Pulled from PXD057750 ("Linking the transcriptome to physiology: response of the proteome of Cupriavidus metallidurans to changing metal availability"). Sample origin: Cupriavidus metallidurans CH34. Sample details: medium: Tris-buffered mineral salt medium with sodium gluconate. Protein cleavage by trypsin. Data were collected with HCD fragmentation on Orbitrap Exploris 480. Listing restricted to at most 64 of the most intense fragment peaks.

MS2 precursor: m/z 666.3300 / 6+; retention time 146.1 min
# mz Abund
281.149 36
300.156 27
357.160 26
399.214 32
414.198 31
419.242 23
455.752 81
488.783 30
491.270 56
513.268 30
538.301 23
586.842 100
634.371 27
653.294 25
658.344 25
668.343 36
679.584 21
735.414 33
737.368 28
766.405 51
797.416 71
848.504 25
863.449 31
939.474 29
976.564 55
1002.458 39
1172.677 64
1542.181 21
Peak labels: {"y3": 419.242, "y5": 634.371, "y6": 735.414, "y7": 848.504, "y9": 976.564, "y9^2": 488.783, "y11": 1172.677, "y11^2": 586.842, "b6": 653.294, "b9": 1002.458, "y12-NH3^2": 658.344, "internal-C(cam)PV": 357.160}
Plausible peptides:
1. GEHSEITTFVGQTVDSELSGNMIDLC(cam)PVGALTSKPFR: about even, 60%